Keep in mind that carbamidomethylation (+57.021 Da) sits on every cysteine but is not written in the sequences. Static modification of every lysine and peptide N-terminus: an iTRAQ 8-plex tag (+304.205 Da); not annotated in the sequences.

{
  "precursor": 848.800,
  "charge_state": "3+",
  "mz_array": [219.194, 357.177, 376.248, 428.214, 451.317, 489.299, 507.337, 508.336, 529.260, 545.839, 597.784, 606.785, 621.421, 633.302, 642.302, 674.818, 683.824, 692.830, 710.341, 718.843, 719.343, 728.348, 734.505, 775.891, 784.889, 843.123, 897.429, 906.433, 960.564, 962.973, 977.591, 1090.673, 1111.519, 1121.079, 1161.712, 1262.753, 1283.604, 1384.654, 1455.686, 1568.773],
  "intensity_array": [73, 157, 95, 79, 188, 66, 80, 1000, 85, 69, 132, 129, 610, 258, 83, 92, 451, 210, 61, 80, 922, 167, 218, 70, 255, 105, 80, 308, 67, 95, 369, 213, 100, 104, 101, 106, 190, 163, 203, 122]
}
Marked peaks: [(376.248, "b1"), (451.317, "y1"), (489.299, "y6++"), (960.564, "y6-NH3"), (977.591, "y6"), (1111.519, "b8"), (1283.604, "b10")]
Proposed peptide: AVNCTSSSTANAVLEAGRK, probability 75%
Precursor neutral mass: 2543.378 Da

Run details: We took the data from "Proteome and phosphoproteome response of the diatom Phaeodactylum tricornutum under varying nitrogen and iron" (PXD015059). The sample originates from Phaeodactylum tricornutum. Sample details: material: cells. Peptides were generated by digestion with trypsin. Instrument = LTQ Orbitrap Velos.